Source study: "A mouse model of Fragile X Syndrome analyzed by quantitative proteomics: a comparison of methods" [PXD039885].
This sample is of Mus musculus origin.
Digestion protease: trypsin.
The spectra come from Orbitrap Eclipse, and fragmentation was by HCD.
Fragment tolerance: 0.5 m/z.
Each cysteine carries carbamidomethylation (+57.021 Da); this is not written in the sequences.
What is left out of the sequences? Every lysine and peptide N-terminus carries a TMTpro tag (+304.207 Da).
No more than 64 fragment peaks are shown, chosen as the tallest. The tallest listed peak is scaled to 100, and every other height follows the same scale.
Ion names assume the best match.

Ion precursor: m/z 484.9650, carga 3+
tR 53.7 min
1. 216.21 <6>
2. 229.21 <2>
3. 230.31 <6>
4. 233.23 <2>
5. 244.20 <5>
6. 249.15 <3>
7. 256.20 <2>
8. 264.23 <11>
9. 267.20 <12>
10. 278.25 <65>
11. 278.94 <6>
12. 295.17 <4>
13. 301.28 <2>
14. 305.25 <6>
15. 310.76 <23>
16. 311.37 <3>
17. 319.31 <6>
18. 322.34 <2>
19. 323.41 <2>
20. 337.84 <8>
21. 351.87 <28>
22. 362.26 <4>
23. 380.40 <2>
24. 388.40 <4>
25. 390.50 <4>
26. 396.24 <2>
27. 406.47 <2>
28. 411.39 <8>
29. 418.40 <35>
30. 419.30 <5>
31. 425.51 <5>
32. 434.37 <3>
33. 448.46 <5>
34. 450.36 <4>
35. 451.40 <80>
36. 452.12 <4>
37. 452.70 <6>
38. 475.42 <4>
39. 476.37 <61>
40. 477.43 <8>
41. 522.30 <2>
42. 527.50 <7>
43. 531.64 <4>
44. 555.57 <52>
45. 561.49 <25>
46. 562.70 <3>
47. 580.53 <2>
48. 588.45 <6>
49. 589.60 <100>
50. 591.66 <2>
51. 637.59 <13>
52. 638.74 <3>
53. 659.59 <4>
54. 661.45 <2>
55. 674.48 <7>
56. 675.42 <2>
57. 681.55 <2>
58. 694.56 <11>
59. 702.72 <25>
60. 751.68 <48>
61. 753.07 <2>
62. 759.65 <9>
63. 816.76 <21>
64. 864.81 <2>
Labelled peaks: 451.40 -> y1+ | 637.59 -> y2+ | 694.56 -> y3+ | 751.68 -> y4+ | 476.37 -> b2+ | 589.60 -> b3+ | 702.72 -> b4+ | 351.87 -> b4++ | 759.65 -> b5+ | 816.76 -> b6+ | 448.46 -> a2+ | 561.49 -> a3+ | 477.43 -> b2+ isotope | 638.74 -> y2+ isotope
Match: GNLLGGWK
Confidence: 0.99
Monoisotopic mass: 1451.8746 Da | Explained intensity: 54% | Bond coverage: 6 of 7 | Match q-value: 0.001 | Protein's organism: Mus musculus | Observed mass: 1451.873 Da | Order not shown by the fragments: G1-N2